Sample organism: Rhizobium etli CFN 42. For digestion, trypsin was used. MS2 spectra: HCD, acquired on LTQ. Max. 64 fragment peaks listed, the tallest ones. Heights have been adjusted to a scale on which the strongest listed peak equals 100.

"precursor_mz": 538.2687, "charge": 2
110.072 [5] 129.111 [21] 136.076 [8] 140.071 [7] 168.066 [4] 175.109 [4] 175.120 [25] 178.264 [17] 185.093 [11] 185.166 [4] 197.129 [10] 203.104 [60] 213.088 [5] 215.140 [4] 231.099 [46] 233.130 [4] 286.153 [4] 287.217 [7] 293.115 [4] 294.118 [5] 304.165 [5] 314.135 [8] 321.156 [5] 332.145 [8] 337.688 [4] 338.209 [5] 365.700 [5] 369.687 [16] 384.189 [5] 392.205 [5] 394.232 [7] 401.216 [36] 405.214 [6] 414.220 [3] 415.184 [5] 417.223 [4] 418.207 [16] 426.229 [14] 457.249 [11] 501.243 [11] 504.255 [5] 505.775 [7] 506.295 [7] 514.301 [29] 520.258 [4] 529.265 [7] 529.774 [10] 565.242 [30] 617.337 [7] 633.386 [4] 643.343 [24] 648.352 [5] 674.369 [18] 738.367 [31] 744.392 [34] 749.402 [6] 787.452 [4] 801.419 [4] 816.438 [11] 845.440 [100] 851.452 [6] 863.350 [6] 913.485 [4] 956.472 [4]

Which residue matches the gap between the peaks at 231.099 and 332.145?
A difference of 101.046 is observed; it matches threonine (T), residue mass 101.048.

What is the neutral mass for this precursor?
Neutral mass = 2 × (m/z − 1.00728) = 1074.523 Da.

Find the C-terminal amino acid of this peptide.
Arginine, written R.

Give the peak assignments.
y1 at 175.120; a2 at 203.104; b2-18 at 213.088; b2 at 231.099; y2-18 at 286.153; y2 at 304.165; b3-18 at 314.135; b3 at 332.145; y3-17 at 384.189; y3 at 401.216; y7-18^2+ at 414.220; b4-18 at 415.184; y4 at 514.301; p-18^2+ at 529.265; y5 at 643.343; y6 at 744.392; y7 at 845.440; y8-18 at 956.472

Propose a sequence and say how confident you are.
TETTELPER
Match confidence: 99%
Probable second peptide in the scan: YPAQLSGGQR, charge 2, m/z 538.78; its peaks: y4 at 417.223; y5 at 504.255; y6 at 617.337; y8 at 816.438; y9 at 913.485